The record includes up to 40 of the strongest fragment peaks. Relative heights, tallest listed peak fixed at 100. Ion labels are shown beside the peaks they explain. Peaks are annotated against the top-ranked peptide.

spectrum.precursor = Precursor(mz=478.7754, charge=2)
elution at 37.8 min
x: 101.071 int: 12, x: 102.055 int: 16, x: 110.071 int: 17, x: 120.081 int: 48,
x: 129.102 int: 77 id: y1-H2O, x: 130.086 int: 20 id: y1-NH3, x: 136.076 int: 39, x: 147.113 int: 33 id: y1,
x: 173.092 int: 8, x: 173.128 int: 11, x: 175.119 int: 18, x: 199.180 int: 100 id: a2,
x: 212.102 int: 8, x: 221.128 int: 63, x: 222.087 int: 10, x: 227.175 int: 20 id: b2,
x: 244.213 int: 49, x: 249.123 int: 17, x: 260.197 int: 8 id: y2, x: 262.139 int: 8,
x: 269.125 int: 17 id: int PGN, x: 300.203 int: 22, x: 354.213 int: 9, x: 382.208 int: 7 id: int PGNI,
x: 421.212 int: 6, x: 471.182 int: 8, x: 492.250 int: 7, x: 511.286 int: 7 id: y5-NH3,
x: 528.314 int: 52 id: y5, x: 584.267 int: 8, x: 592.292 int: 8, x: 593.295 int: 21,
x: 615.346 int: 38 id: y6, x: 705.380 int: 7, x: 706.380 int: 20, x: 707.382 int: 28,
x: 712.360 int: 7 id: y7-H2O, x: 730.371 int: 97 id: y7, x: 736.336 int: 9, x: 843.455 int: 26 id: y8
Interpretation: IIDSPGNIK - 99%
Modified residues: none; Monoisotopic mass: 955.5338 Da; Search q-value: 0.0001; Source protein: PH domain containing protein (EHI_192960, B1N4D4); Residues: 253-261; Organism: Entamoeba histolytica; Neutral mass: 955.536 Da; Stretches of unproven order: P5-N7

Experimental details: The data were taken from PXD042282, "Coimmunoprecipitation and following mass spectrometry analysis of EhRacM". Origin (species): Entamoeba histolytica HM-1:IMSS. Digest: trypsin. Mass spectrometer: Orbitrap Fusion Lumos.